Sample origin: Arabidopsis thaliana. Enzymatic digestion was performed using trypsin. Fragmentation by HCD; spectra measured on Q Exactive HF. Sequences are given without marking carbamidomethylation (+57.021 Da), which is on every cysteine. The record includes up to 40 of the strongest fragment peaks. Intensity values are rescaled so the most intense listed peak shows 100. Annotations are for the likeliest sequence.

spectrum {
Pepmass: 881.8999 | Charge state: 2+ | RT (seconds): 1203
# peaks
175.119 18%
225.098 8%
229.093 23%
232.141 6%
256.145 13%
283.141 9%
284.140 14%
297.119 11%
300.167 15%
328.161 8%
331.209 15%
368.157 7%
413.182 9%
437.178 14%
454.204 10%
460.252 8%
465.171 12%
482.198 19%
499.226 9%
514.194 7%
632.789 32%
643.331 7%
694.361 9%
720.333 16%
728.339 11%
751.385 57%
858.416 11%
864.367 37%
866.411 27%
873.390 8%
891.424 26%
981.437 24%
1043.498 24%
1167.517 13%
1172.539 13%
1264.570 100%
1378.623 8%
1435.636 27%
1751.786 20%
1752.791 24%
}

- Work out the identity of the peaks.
  y1 at 175.12, y3 at 331.21, y4 at 460.25, y6 at 694.36, y7 at 751.39, y8 at 866.41, y9 at 981.44, y10 at 1167.52, y11 at 1264.57, y11++ at 632.79, y12 at 1378.62, y13 at 1435.64, b3 at 229.09, b4 at 328.16, b6 at 499.23, b5-NH3 at 368.16, b6-NH3 at 482.20, a4 at 300.17, p-NH3++ at 873.39, internal PW-CO at 256.15, internal PW at 284.14, internal PWDD at 514.19

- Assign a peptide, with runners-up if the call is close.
  GGNVGNPWDDGPHEGVR (confidence 0.99)

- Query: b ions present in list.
  b3, b4 and b6.